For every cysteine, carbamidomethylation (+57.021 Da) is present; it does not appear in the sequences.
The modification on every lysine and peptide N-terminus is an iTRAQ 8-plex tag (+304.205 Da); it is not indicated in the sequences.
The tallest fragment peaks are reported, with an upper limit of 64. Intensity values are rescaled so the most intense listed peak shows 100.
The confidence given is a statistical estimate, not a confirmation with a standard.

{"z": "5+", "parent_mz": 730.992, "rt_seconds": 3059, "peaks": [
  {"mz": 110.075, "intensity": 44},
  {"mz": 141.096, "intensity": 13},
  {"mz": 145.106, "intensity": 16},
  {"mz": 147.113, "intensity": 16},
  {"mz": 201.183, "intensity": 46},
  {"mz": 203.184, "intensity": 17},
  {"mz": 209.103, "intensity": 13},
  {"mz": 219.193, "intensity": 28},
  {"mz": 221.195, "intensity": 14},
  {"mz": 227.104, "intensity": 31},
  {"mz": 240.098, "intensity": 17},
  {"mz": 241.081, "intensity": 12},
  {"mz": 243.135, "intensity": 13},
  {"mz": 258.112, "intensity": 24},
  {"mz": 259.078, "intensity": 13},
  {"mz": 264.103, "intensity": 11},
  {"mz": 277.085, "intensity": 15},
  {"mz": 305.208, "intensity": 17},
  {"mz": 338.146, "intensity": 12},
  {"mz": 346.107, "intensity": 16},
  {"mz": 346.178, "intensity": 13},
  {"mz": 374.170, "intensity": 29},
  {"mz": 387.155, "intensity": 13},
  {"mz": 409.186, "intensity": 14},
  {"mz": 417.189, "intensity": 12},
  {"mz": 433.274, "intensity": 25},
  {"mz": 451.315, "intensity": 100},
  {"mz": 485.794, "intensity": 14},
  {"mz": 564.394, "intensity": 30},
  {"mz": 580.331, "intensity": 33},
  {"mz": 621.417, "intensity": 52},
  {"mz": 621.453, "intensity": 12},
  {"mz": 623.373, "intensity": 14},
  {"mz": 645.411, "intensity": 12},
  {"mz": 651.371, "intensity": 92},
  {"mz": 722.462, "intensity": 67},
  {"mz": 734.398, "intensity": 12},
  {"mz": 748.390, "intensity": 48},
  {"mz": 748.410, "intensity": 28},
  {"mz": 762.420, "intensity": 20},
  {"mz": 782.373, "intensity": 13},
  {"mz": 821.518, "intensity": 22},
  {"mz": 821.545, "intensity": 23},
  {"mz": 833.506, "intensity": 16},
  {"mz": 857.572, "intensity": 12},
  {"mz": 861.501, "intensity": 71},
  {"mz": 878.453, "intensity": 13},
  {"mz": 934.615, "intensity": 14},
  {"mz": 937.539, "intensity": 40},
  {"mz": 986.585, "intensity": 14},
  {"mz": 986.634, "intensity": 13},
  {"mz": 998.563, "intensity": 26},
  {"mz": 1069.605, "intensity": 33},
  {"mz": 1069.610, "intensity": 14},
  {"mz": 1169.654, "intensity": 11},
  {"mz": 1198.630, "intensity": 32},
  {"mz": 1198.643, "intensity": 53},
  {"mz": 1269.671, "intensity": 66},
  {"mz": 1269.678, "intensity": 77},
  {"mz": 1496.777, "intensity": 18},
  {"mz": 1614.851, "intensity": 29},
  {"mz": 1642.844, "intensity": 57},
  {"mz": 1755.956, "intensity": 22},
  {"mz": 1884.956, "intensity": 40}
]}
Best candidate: QFAPIHAEAPEFIEM[Oxidation]SVEQEILVTGIK [high]
PTMs: oxidation on M15 | Intensity explained: 61% | Bonds covered: 19 of 26 | Organism: Mus musculus
Fragment matches:
m/z 451.315: y1
m/z 564.394: y2
m/z 621.417: y3
m/z 722.462: y4
m/z 821.545: y5
m/z 934.615: y6
m/z 433.274: b1
m/z 580.331: b2
m/z 651.371: b3
m/z 748.410: b4
m/z 861.501: b5
m/z 998.563: b6
m/z 1069.610: b7
m/z 1198.643: b8
m/z 1269.678: b9
m/z 748.390: b11(2+)
m/z 1642.844: b12
m/z 1755.956: b13
m/z 878.453: b13(2+)
m/z 1884.956: b14
m/z 1069.605: y16-H2O(2+)
m/z 623.373: a3
m/z 833.506: a5
m/z 1614.851: a12
m/z 209.103: int(HA)
m/z 277.085: int(EM[Oxidation])
m/z 338.146: int(HAE)
m/z 374.170: int(PEF)
m/z 305.208: tag ion

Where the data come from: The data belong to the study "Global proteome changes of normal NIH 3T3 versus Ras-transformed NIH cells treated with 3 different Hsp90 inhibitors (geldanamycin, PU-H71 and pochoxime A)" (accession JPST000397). Sample from Mus musculus. Sample conditions: material: cultured fibroblast cells; time: 24 h treatment; medium: DMEM with 10% fetal bovine serum; mixed in run: normal NIH-3T3 and Ras-transformed NIH-3T3 cells treated with vehicle (DMSO), geldanamycin, PU-H71 or pochoxime A. Proteins were digested with trypsin. MS instrument: TripleTOF 5600.